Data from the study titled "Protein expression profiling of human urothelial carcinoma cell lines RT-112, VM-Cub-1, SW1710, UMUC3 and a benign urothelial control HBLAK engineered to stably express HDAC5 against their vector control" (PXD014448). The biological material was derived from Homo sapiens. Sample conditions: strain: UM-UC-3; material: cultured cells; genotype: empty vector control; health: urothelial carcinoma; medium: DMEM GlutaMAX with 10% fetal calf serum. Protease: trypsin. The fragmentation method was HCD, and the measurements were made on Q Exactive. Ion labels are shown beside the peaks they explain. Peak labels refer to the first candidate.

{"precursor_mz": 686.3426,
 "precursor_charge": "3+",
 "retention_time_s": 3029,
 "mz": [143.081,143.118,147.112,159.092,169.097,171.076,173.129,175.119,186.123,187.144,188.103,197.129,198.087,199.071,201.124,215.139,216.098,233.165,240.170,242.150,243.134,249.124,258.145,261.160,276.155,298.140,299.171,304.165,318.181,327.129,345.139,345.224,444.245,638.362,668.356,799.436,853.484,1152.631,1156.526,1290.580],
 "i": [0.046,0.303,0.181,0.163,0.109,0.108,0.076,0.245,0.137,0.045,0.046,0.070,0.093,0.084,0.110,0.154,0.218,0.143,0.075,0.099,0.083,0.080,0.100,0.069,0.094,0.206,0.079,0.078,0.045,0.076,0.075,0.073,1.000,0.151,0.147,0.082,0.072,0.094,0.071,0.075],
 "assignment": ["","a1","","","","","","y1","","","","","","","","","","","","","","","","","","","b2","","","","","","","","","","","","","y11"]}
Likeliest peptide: (+57.02)-LQQVLQMESHIQSTSDR, probability 35%; something else, probability 65%
Neutral mass: 2056.006 Da